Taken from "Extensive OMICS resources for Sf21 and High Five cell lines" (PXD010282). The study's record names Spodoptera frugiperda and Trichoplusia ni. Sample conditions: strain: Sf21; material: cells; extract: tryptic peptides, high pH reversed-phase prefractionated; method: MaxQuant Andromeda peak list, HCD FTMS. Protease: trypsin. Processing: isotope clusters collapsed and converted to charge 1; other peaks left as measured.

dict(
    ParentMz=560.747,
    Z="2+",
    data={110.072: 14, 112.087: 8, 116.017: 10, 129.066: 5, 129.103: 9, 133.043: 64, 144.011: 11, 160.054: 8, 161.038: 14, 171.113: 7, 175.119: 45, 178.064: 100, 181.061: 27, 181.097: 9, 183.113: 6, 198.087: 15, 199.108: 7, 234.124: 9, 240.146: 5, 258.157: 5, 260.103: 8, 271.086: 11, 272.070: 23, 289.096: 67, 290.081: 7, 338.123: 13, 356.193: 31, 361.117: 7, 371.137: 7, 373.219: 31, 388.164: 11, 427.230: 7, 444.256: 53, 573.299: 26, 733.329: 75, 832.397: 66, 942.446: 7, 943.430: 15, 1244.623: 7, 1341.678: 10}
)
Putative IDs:
1. C(+57.02)QVC(+57.02)EAPTR | 99%
PTMs: carbamidomethylation on C1 and carbamidomethylation on C4
Theoretical neutral mass: 1119.4801 Da
Share of listed intensity explained: 69%
Bonds covered: 6 of 8
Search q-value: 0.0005
Ions assigned:
y1 +R 175.119
y3 +PT 373.219
y4 +A 444.256
y5 +E 573.299
y6 +C(+57.02) 733.329
y7 +V 832.397
b2 +C(+57.02)Q 289.096
b3 +V 388.164
y2-18 258.157
y3-17 356.193
y4-17 427.230
y8-18 942.446
y8-17 943.430
b2-18 271.086
b2-17 272.070
b3-17 371.137
a1 133.043
internal-PT-28 171.113
internal-PT-18 181.097
internal-PT 199.108
internal-C(+57.02)E 290.081
internal-C(+57.02)EA 361.117
R-17 immonium 112.087